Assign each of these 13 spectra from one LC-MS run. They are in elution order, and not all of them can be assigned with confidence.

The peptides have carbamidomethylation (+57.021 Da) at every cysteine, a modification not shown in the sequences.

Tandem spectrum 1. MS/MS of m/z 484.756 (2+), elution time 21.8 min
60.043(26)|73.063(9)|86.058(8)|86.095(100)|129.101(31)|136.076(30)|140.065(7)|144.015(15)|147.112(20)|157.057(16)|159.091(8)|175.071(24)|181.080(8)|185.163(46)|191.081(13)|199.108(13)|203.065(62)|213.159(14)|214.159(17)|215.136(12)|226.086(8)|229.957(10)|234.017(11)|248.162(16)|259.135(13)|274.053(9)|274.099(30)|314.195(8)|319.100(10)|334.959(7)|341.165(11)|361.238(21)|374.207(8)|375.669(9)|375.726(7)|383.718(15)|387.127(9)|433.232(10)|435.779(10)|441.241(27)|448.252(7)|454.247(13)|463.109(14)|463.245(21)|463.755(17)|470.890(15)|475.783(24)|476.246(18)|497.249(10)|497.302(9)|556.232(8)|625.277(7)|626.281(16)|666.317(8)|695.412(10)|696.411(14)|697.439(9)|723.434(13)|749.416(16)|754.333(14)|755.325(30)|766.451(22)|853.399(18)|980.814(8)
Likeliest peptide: SDAYK(+43.01)ITK
Posterior probability: 85%
Explained peaks: 60.04 = a1, 86.10 = immonium L/I, 129.10 = y1-18, 136.08 = immonium Y, 147.11 = y1, 175.07 = a2, 203.07 = b2, 248.16 = y2, 274.10 = b3, 361.24 = y3, 441.24 = y7^2, 448.25 = internal YK(+43.01)I, 476.25 = prec-17^2, 695.41 = y5, 749.42 = y6-17, 766.45 = y6

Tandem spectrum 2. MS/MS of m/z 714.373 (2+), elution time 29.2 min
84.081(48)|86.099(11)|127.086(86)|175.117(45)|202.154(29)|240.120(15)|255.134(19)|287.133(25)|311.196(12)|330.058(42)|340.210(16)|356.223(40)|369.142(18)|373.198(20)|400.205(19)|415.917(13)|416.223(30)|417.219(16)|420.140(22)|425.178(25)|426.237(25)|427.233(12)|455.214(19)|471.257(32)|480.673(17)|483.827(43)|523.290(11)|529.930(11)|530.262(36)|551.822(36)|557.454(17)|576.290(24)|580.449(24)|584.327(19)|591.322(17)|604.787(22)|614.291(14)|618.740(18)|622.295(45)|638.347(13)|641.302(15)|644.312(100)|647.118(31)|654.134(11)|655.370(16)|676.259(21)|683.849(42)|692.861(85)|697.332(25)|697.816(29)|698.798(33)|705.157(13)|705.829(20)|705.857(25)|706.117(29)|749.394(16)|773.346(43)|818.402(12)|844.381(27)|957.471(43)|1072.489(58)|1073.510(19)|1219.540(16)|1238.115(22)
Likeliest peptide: IAK(+43.01)DLAENNPGSR
Posterior probability: 90%
Explained peaks: 175.12 = y1, 356.22 = b3, 416.22 = y4, 471.26 = b4, 530.26 = y5, 584.33 = b5, 622.30 = y11^2, 638.35 = b6-17, 644.31 = y6, 655.37 = b6, 705.86 = prec-17^2, 773.35 = y7, 844.38 = y8, 957.47 = y9, 1072.49 = y10

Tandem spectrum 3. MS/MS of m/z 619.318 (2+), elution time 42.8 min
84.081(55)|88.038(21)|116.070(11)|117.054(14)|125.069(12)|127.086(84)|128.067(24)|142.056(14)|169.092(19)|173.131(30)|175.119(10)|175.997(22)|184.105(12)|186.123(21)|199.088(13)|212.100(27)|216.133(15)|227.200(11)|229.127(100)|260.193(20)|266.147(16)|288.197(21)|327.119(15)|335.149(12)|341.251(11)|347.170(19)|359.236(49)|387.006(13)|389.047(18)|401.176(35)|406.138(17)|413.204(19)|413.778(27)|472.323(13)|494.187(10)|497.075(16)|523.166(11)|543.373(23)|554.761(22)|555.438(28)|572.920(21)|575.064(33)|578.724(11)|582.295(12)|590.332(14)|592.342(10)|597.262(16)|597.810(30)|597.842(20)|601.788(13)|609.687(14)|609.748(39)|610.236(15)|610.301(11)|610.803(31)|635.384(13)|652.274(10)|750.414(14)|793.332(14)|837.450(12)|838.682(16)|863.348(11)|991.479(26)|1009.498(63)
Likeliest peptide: GK(+43.01)DGSDYIALR
Posterior probability: 90%
Explained peaks: 88.04 = immonium D, 175.12 = y1, 212.10 = b2-17, 229.13 = b2, 359.24 = y3, 401.18 = b4, 472.32 = y4, 582.30 = y10-17^2, 610.30 = prec-18^2, 610.80 = prec-17^2, 635.38 = y5, 750.41 = y6, 837.45 = y7, 991.48 = y9-18, 1009.50 = y9

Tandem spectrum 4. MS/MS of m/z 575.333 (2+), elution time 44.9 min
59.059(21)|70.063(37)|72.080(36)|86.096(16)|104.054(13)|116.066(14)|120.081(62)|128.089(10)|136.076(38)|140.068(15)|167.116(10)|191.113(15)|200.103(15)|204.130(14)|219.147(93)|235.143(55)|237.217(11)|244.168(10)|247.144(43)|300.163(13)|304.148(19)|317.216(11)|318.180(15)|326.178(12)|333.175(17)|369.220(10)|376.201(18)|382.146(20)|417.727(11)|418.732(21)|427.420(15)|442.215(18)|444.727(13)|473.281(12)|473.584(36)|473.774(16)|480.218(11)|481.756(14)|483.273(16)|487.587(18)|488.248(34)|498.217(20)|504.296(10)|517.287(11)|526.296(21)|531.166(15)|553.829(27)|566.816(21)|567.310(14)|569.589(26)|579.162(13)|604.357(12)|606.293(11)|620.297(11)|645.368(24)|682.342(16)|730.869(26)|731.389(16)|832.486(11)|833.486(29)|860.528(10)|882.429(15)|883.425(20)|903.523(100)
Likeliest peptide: VFAGK(+43.01)VSTGLK
Posterior probability: 80%
Next best: VFAGKVSTGLK(+43.01), 5%
Localization is not certain.
Explained peaks (best match): 72.08 = immonium V, 86.10 = immonium L/I, 120.08 = immonium F, 219.15 = a2, 247.14 = b2, 300.16 = b3-18, 317.22 = y3, 318.18 = b3, 517.29 = y10-17^2, 566.82 = prec-17^2, 604.36 = y6, 645.37 = b6, 832.49 = y8, 903.52 = y9

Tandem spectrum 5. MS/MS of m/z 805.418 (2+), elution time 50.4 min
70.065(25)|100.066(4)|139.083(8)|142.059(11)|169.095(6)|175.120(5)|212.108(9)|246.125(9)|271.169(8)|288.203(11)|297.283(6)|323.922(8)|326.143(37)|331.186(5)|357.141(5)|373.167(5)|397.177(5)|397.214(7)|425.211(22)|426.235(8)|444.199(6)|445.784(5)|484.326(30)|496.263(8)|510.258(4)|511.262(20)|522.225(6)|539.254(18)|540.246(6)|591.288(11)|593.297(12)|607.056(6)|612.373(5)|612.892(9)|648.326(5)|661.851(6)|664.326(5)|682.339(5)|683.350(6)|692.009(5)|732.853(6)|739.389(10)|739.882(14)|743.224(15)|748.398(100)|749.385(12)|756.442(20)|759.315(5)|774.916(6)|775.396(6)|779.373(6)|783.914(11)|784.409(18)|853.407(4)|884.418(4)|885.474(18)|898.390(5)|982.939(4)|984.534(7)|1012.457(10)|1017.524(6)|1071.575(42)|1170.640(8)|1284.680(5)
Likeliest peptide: (+43.01)-APNNVSVEGSQPVIR
Posterior probability: 90%
Explained peaks: 70.07 = immonium P, 175.12 = y1, 288.20 = y2, 326.14 = b3, 373.17 = internal SVEG, 425.21 = internal PNNV, 484.33 = y4, 511.26 = a5, 522.23 = b5-17, 539.25 = b5, 612.37 = y5, 739.39 = y14-18^2, 739.88 = y14-17^2, 748.40 = y14^2, 756.44 = y7, 885.47 = y8, 984.53 = y9, 1071.58 = y10, 1170.64 = y11, 1284.68 = y12

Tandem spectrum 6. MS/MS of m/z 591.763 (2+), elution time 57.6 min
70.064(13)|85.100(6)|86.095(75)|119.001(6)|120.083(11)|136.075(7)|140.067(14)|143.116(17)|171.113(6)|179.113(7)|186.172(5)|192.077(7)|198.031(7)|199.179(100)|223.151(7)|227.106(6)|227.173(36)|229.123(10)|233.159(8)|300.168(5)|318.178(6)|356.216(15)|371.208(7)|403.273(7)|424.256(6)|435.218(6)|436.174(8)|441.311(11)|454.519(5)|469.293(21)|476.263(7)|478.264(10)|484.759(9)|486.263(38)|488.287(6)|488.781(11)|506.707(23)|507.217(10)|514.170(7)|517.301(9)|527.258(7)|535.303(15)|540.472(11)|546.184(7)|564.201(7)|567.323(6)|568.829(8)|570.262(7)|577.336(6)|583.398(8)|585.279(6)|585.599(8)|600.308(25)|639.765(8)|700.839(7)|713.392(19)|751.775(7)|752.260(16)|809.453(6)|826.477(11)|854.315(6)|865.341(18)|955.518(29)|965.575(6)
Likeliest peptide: GLFIDSCYAH
Posterior probability: 30%
Explained peaks: 86.10 = immonium L/I, 120.08 = immonium F, 136.08 = immonium Y, 143.12 = a2, 171.11 = b2, 300.17 = b3-18, 318.18 = b3, 506.71 = y8^2, 752.26 = y6, 865.34 = y7

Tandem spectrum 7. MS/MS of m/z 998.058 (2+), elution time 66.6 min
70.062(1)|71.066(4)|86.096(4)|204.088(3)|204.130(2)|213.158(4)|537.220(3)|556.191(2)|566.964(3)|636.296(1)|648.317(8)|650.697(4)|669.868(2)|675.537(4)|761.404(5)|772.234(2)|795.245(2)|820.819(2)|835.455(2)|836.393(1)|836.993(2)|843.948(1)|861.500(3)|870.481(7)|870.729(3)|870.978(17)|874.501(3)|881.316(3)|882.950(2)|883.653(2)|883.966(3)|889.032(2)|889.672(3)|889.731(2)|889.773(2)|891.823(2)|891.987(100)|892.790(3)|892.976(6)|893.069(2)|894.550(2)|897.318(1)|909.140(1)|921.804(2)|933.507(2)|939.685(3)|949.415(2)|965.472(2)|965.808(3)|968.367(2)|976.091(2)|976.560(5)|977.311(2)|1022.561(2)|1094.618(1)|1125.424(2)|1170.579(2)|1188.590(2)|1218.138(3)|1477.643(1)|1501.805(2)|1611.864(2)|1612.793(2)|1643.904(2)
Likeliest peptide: IVPPSK(+43.01)TNAGILLPESSTK
Posterior probability: 40%
Explained peaks: 86.10 = immonium L/I, 213.16 = b2, 648.32 = y6, 761.40 = y7, 874.50 = y8, 891.99 = y17^2, 933.51 = b9-18, 1501.81 = y14, 1643.90 = b16-17

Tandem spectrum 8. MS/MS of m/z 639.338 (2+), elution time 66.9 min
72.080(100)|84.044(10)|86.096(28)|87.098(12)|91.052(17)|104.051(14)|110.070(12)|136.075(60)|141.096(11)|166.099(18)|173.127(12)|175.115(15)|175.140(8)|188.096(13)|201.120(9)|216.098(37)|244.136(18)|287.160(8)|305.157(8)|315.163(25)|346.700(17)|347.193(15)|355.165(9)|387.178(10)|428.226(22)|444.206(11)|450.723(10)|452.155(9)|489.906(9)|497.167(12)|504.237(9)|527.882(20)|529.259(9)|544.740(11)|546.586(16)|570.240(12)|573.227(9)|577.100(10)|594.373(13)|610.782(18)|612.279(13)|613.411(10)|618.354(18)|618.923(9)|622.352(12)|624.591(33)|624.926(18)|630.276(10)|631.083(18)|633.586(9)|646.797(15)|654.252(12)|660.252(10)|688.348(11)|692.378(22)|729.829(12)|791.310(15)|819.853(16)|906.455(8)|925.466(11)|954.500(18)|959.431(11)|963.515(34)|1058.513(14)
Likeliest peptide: no peptide assigned

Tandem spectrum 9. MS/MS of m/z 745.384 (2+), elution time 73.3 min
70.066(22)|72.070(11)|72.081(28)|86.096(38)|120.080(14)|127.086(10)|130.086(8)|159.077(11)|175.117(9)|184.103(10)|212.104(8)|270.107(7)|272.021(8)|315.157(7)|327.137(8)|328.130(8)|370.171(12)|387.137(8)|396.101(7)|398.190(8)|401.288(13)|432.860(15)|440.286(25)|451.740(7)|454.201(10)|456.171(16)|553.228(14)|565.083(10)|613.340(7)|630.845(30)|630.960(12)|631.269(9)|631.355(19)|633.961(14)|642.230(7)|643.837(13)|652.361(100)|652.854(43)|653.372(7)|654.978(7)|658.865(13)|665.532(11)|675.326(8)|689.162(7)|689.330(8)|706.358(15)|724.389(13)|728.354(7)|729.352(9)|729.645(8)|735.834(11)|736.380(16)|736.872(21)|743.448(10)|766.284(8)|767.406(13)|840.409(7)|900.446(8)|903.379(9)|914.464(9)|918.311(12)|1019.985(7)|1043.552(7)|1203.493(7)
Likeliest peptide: unassigned

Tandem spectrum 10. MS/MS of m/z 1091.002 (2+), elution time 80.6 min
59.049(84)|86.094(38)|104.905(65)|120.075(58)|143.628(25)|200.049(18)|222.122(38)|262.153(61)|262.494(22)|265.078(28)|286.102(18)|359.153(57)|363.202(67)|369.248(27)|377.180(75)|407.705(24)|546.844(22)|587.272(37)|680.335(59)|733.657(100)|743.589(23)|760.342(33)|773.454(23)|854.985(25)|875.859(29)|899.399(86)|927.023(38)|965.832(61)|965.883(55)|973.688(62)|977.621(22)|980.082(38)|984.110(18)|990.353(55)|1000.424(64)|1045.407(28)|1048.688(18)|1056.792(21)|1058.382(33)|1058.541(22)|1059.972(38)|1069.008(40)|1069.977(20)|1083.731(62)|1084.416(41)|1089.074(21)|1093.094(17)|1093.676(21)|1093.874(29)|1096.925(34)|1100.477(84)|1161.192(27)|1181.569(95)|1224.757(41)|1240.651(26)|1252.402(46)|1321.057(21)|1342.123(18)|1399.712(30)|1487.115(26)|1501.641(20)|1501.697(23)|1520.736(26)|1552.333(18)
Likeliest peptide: no reliable match

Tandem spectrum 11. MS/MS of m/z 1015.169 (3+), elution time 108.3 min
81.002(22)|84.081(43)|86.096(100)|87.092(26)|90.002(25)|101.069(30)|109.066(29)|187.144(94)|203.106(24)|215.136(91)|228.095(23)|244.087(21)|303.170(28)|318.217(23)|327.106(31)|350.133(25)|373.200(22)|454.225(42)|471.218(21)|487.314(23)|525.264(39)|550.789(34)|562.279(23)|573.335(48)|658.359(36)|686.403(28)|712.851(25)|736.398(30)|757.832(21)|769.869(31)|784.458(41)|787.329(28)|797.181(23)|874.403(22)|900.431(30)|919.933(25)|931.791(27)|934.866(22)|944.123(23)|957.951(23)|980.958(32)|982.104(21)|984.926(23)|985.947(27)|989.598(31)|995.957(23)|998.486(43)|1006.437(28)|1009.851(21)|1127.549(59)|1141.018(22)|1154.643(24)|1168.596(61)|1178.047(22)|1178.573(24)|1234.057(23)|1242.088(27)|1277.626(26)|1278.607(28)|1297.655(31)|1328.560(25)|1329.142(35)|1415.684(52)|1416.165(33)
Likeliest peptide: TLSSTAQTTIEIDSLYEGIDFYSPITR with a sodium ion in place of a proton (+21.982 Da) (unlocalised)
Posterior probability: 40%
Explained peaks: 86.10 = immonium L/I, 187.14 = a2, 215.14 = b2, 350.13 = internal YEG, 573.34 = y5, 736.40 = y6, 874.40 = b9-17, 998.49 = y8, 1127.55 = y19^2, 1168.60 = y10, 1242.09 = y21^2, 1277.63 = y22^2, 1297.66 = y11

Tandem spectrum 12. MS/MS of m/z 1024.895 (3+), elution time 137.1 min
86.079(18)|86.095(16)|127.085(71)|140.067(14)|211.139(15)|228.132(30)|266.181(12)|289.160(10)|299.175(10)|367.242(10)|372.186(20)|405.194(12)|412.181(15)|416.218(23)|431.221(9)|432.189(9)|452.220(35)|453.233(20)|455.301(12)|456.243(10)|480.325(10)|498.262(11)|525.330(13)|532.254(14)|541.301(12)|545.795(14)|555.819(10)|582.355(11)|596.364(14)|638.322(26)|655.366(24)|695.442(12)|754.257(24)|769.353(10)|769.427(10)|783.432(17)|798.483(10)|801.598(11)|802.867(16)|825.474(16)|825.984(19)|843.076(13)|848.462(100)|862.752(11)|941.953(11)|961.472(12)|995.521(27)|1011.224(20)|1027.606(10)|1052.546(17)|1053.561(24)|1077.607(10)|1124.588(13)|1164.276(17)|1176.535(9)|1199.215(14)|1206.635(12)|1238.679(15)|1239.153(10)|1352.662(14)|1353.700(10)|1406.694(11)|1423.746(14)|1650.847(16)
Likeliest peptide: IGLAGLAVMGQNLALNIAEK(+43.01)GFPISVYNR
Posterior probability: 40%
Explained peaks: 86.10 = immonium L/I, 266.18 = b3-18, 289.16 = y2, 372.19 = internal AEK(+43.01), 416.22 = y7-17^2, 452.22 = y3, 498.26 = y8^2, 525.33 = b6, 596.36 = b7, 638.32 = y5, 695.44 = b8, 848.46 = y7, 995.52 = y8, 1052.55 = y9, 1206.64 = y10-17, 1238.68 = b13, 1239.15 = y22^2, 1352.66 = y11, 1406.69 = y12-17, 1423.75 = y12, 1650.85 = y14

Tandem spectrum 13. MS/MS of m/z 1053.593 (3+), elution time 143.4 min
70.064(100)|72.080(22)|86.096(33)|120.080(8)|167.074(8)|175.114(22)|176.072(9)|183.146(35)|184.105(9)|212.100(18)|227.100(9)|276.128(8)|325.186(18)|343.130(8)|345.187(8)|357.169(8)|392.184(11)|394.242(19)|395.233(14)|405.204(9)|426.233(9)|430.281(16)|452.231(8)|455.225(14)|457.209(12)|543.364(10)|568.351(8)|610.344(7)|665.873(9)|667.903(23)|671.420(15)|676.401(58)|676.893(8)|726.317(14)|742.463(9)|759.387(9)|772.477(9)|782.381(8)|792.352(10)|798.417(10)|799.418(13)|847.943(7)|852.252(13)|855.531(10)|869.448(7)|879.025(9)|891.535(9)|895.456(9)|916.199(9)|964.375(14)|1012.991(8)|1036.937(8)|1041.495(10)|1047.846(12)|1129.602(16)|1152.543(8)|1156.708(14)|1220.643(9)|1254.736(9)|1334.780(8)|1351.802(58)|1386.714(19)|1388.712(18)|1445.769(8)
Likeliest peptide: LLPLMDWLFQEPNPIPLNTALAQLGVVR
Posterior probability: 90%
Explained peaks: 70.06 = immonium P, 72.08 = immonium V, 86.10 = immonium L/I, 120.08 = immonium F, 227.10 = internal EP, 325.19 = internal NPI, 426.23 = internal PLNT, 430.28 = y4, 457.21 = internal PLMD, 543.36 = y5, 568.35 = b5, 667.90 = y13-17^2, 671.42 = y6, 676.40 = y13^2, 742.46 = y7, 772.48 = y15-18^2, 855.53 = y8, 869.45 = b7, 1129.60 = b9, 1254.74 = y12, 1334.78 = y13-17, 1351.80 = y13, 1386.71 = b11

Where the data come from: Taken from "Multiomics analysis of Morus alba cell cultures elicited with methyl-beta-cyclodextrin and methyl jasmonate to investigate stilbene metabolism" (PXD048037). In terms of species, the sample is from Morus alba. Conditions of this sample: material: suspension culture cells; extract: total protein, phenol extraction, tryptic digest. Enzyme: trypsin. Instrument used: 6550 iFunnel Q-TOF LC/MS. Fragmentation used: CID.